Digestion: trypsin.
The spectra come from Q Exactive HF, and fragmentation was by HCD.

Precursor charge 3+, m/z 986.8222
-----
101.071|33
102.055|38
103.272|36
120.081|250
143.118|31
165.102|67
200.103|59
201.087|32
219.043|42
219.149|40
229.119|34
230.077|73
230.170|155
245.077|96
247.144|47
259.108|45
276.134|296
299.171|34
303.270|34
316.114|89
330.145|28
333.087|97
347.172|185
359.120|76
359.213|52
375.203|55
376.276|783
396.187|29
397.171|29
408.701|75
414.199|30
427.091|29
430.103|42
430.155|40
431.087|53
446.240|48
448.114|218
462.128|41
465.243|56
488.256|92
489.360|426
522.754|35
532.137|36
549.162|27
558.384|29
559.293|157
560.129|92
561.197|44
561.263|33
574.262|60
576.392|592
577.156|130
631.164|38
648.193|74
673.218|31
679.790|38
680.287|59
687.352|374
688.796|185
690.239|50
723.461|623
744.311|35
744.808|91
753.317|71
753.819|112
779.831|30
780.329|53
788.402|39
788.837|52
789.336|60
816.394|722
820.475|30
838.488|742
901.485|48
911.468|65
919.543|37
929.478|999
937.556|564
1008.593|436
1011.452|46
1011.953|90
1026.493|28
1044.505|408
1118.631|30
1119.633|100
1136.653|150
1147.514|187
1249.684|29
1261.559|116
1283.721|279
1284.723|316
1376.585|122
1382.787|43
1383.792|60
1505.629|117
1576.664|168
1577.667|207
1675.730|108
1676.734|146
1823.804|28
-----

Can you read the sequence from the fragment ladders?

The precursor at m/z 986.8222, charge 3+, has a neutral mass of 2957.445 Da.

y series, reading in from the C-terminus, initial value water plus a proton (19.018):
y1 376.276: +357.258 = K(+229.16)
y2 489.360: +113.084 = L/I
y3 576.392: +87.032 = S
y4 723.461: +147.069 = F
y5 838.488: +115.027 = D
y6 937.556: +99.068 = V
y7 1008.593: +71.037 = A
y8 1136.653: +128.060 = Q
y9 1283.721: +147.068 = F
y10 1382.787: +99.066 = V
MH+ minus the last y ion: 1575.67 = a stretch of undetermined residues

For the b series, read from the N-terminus and start from a proton (1.007):
b1 359.213: +358.206 = E with the terminal +229.16
b2 488.256: +129.043 = E
b3 559.293: +71.037 = A
b4 687.352: +128.059 = Q
b5 816.394: +129.042 = E
b6 929.478: +113.084 = L/I
b7 1044.505: +115.027 = D
b8 1147.514: +103.009 = C
b9 1261.559: +114.045 = N
b10 1376.585: +115.026 = D
b11 1505.629: +129.044 = E
b12 1576.664: +71.035 = A
b13 1675.730: +99.066 = V

Result: (+229.16)-EEAQEIDCNDEAVFQAVDFSLK(+229.16), 2957.437 Da (calculated). Note that the steps do not separate L from I.

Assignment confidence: confident, 99%
Labelled peaks: {"y1 +K(+229.16)": 376.28, "y2 +L": 489.36, "y3 +S": 576.39, "y4 +F": 723.46, "y5 +D": 838.49, "y6 +V": 937.56, "y7 +A": 1008.59, "y8 +Q": 1136.65, "y9 +F": 1283.72, "y10 +V": 1382.79, "b1 +(+229.16)-E": 359.21, "b2 +E": 488.26, "b3 +A": 559.29, "b4 +Q": 687.35, "b5 +E": 816.39, "b6 +I": 929.48, "b7 +D": 1044.51, "b8 +C": 1147.51, "b9 +N": 1261.56, "b10 +D": 1376.59, "b11 +E": 1505.63, "b12 +A": 1576.66, "b13 +V": 1675.73, "y3-H2O": 558.38, "y5-H2O": 820.48, "y6-H2O": 919.54, "y8-H2O": 1118.63, "y8-NH3": 1119.63, "b6-H2O": 911.47, "b7-H2O": 1026.49, "a5": 788.40, "a6": 901.49, "internal AQ": 200.10, "internal EA": 201.09, "internal DC": 219.04, "internal VF-CO": 219.15, "internal ID": 229.12, "internal ND": 230.08, "internal DE": 245.08, "internal VF": 247.14, "internal FQ": 276.13, "internal QAV": 299.17, "internal DEA": 316.11, "internal DCN": 333.09, "internal FQA": 347.17, "internal NDE": 359.12, "internal VFQ": 375.20, "internal QAVD": 414.20, "internal NDEA": 430.16, "internal AVFQ": 446.24, "internal DCND": 448.11, "internal CNDE": 462.13, "imm(Q)": 101.07, "imm(E)": 102.06, "imm(F)": 120.08, "whole tag": 230.17, "y9 13C": 1284.72, "y10 13C": 1383.79, "b12 13C": 1577.67, "b13 13C": 1676.73}